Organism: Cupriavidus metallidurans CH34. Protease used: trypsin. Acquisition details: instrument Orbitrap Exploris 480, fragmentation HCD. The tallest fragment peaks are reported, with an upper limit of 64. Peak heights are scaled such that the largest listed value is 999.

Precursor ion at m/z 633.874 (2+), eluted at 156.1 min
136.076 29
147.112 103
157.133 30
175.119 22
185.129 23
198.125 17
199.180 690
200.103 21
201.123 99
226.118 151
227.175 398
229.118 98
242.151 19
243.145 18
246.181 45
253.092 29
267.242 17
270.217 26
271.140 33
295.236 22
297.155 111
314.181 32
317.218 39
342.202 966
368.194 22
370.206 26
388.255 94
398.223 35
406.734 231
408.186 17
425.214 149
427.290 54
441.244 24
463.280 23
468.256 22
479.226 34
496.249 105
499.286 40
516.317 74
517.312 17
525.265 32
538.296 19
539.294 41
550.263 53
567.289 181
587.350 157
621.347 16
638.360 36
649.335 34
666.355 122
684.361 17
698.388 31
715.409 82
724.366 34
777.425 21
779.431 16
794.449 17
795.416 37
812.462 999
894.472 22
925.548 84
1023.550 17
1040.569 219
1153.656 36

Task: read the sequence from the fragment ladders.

A precursor at m/z 633.874 with charge 2+ means a neutral mass of 1265.733 Da.

Here is the y series, read from the C-terminus and starting from water plus a proton (19.018):
y1 147.112: +128.094 = K
y2 246.181: +99.069 = V
y3 317.218: +71.037 = A
y4 388.255: +71.037 = A
y5 516.317: +128.062 = Q
y6 587.350: +71.033 = A
y7 715.409: +128.059 = Q
y8 812.462: +97.053 = P
y9 925.548: +113.086 = L/I
y10 1040.569: +115.021 = D
y11 1153.656: +113.087 = L/I
Subtracting the last y ion from MH+: 113.08 = L/I

b series, read from the N-terminus, starting from a proton (1.007):
b2 227.175: +226.168 = a gap consistent with L/I + L/I
b3 342.202: +115.027 = D

It matches LLDLPQAQAAVK, which is 1265.734 Da by calculation. The ladders do not distinguish L from I.

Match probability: 0.99
Annotated peaks: 147.112: y1+, 246.181: y2+, 317.218: y3+, 388.255: y4+, 516.317: y5+, 587.350: y6+, 715.409: y7+, 812.462: y8+, 406.734: y8++, 925.548: y9+, 463.280: y9++, 1040.569: y10+, 1153.656: y11+, 227.175: b2+, 342.202: b3+, 499.286: y5-NH3+, 698.388: y7-NH3+, 398.223: y8-NH3++, 1023.550: y10-NH3+, 199.180: a2+, 198.125: internal PQ-CO, 200.103: internal QA, 201.123: internal LD-CO, 226.118: internal PQ, 229.118: internal LD, 242.151: internal AAV, 271.140: internal AQA, 297.155: internal PQA, 370.206: internal QAAV, 425.214: internal PQAQ, 496.249: internal PQAQA, 567.289: internal PQAQAA